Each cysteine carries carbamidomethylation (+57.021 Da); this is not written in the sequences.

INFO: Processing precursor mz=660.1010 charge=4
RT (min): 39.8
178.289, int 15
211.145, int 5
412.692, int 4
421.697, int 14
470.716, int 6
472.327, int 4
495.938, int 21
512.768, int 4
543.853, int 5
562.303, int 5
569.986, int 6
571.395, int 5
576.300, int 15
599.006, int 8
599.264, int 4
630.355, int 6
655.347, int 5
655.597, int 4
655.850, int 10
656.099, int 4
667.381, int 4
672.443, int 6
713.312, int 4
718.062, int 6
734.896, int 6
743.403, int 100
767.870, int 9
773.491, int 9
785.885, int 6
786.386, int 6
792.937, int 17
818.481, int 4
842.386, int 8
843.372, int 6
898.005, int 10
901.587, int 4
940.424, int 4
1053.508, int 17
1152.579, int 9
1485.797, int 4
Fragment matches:
472.327: y4
571.395: y5 +V
672.443: y6 +T
773.491: y7 +T
901.587: y8 +K
630.355: y11++ +END
1485.797: y13 +PE
743.403: y13++
495.938: y13+++
792.937: y14++ +V
898.005: y16++ +PL
599.006: y16+++
718.062: y20+++
843.372: b8
940.424: b9 +P
470.716: b9++
1053.508: b10 +L
1152.579: b11 +V
734.896: y13-NH3++
655.597: precursor-H2O++++
211.145: internal-PL
713.312: internal-PEENDK
655.850: precursor-H2O++++ isotope
656.099: precursor-H2O++++ 2nd isotope
Likeliest peptide: [-17.0265]-QM[+15.9949]QVGGKDPLVPEENDKTTVIALR
Conf.: 90%
Runners-up: none
Mods: cyclisation to pyroglutamate on the N-terminus and oxidation on M2; Molecular formula: C113H189N31O39S; Monoisotopic mass: 2636.3480 Da; Bond coverage: 11 of 23; Neutral mass: 2636.375 Da; Stretches of unproven order: Q1-V4, G5-D8, P12-E13, E14-D16, I21-R24

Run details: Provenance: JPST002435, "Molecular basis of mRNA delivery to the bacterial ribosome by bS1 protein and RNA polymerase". Source organism: Escherichia coli. The sample: fraction: peptide SEC fraction 8. Digested with trypsin. Measured on Orbitrap Fusion Lumos (HCD).